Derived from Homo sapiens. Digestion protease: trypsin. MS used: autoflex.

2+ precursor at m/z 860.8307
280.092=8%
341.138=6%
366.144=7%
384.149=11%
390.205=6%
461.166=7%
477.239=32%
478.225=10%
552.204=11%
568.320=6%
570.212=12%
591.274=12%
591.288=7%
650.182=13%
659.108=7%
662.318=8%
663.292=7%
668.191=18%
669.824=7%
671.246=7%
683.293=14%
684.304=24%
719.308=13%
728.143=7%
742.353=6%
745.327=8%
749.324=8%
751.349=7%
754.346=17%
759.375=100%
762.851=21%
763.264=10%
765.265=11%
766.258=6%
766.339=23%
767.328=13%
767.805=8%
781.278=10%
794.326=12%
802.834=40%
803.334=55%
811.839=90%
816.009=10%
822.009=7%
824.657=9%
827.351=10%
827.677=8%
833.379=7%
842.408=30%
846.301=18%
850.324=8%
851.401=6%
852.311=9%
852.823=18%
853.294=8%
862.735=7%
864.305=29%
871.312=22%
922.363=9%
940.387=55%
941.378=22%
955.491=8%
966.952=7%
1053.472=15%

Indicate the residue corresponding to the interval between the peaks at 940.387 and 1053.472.
The residue mass of leucine or isoleucine (L/I) is 113.084, which matches the gap of 113.085.

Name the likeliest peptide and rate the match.
EGS[+79.9663]QGELT[+79.9663]PANSQSR
How sure: 99%
Next best: -

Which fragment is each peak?
y3 at 390.205, y4 at 477.239, y5 at 591.288, y6 at 662.318, y7 at 759.375, y8 at 940.387, y9 at 1053.472, y12++ at 684.304, y13++ at 767.805, b6 at 668.191, b7 at 781.278, y7-NH3 at 742.353, y8-H3PO4 at 842.408, y8-H2O at 922.363, y9-H3PO4 at 955.491, b4-H3PO4 at 384.149, b6-H3PO4 at 570.212, b6-H2O at 650.182, b7-H3PO4 at 683.293, b7-H2O at 763.264, b8-H3PO4 at 864.305, prec-H3PO4++ at 811.839, prec-NH3++ at 852.311